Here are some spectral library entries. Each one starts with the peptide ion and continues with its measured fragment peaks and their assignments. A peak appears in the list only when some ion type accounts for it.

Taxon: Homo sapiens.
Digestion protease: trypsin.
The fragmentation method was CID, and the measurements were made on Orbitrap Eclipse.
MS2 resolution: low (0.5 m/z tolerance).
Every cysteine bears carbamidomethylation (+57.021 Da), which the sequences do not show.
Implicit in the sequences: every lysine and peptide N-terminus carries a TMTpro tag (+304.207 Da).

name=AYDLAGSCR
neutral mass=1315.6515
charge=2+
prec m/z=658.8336
318.11;21 y2-NH3
348.20;24 a1
376.24;100 b1
405.11;13 y3-NH3
462.14;33 y4-NH3
479.15;30 y4
533.22;21 y5-NH3
539.38;45 b2
550.23;26 y5
645.42;16 y6-H2O
649.88;57 parent-H2O++
654.35;39 b3
663.28;31 y6
767.40;52 b4
778.36;31 y7
838.48;72 b5
895.50;50 b6
941.39;95 y8
942.40;23 y8 isotope
982.45;47 b7
1142.52;20 b8
1143.52;14 b8 isotope
Assignment confidence: 99%

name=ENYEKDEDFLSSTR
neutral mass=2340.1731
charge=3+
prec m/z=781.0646
548.35;12 b2
694.37;100 b6++ or b3-NH3
710.41;100 y6
751.43;22 y10++
759.09;30 b7++
816.27;95 y11++ or b8++
825.41;23 y7
840.43;20 b4
889.82;31 b9++
945.69;27 y13-H2O++
946.56;32 b10++
954.50;95 y8 or y13++
1069.30;11 y9
1084.25;36 b13++
Assignment confidence: 99%